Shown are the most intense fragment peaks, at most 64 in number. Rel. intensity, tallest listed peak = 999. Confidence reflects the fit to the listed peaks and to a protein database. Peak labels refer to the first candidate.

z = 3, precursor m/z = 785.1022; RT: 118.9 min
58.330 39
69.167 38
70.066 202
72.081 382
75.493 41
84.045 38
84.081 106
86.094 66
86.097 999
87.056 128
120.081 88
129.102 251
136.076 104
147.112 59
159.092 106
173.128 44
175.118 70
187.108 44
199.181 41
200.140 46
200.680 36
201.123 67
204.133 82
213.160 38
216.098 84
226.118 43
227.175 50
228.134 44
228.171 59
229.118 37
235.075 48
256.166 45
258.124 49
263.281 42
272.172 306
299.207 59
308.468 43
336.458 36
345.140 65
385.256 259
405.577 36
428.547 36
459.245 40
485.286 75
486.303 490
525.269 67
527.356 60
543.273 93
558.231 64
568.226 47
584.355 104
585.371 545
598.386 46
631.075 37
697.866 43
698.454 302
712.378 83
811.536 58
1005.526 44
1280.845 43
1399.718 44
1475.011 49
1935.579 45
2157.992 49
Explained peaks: immonium P (70.066), immonium V (72.081), immonium E-H2O (84.045), immonium K-NH3 (84.081), immonium L/I (86.097), immonium N (87.056), immonium W (159.092), internal VT-CO (173.128), y1 (175.118), internal LL-CO (199.181), internal NI-CO (200.140), internal VT (201.123), internal LV (213.160), internal TN (216.098), internal LL (227.175), internal NI (228.134), b2 (228.171), internal AW (258.124), y2 (272.172), b3 (299.207), internal TNE (345.140), y3 (385.256), b4 (485.286), y4 (486.303), b10²⁺ (543.273), b5 (584.355), y5 (585.371), y6 (698.454), y7 (811.536)
Leading candidate: KVAWVGDTNNITNELLVTLPR
Estimated probability: 0.99
Lower-ranked matches: none in contention
Mods: none; Elemental formula: C105H173N29O32; Theoretical neutral mass: 2352.2801 Da; Precursor error: +2.0 ppm; Bonds covered: 12 of 20; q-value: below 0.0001; Protein's organism: Cryptococcus neoformans; Residues the ladder does not order: K1-V2, G6-N10, I11-E14

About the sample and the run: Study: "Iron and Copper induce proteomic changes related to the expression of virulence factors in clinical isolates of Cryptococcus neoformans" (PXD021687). Species: Cryptococcus neoformans VNI. Experimental condition: strain: clinical isolate 2807 (VNI); material: cytoplasmic protein extract of yeast cells; medium: minimal medium. The digesting enzyme was trypsin. Spectra were acquired on Q Exactive HF.